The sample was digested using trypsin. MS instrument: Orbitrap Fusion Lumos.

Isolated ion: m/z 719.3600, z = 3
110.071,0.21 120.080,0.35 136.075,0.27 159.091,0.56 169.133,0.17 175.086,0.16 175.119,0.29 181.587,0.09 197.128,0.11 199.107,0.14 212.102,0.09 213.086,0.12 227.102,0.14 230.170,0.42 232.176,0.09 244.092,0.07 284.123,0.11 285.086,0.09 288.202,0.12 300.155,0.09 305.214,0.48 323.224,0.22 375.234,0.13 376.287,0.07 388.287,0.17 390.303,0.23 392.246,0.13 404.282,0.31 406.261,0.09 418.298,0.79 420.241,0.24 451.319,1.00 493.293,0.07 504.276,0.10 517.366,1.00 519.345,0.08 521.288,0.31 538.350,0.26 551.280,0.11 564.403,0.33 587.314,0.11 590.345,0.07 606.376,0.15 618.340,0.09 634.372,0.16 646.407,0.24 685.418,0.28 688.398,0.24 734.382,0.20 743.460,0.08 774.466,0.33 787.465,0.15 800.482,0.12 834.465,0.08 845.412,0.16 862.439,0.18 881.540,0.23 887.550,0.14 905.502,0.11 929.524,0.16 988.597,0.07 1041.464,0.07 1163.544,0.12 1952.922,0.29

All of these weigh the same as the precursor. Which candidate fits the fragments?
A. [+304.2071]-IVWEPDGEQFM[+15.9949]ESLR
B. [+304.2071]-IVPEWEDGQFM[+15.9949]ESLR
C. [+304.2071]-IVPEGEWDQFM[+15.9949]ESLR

Answer: C
Matched b and y ion counts: 7 for A, 8 for B and 10 for C.

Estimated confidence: confident
Peak identities: y1 175.119 | y2 288.202 | y3 375.234 | y4 504.276 | y8 1041.464 | b1 418.298 | b2 517.366 | b4 743.460 | b5 800.482 | b6 929.524 | y5-CH4SO 587.314 | y6-CH4SO 734.382 | y7-CH4SO 862.439 | y9-CH4SO 1163.544 | a1 390.303 | int(PEG) 284.123 | F immonium 120.080 | W immonium 159.091 | intact tag 305.214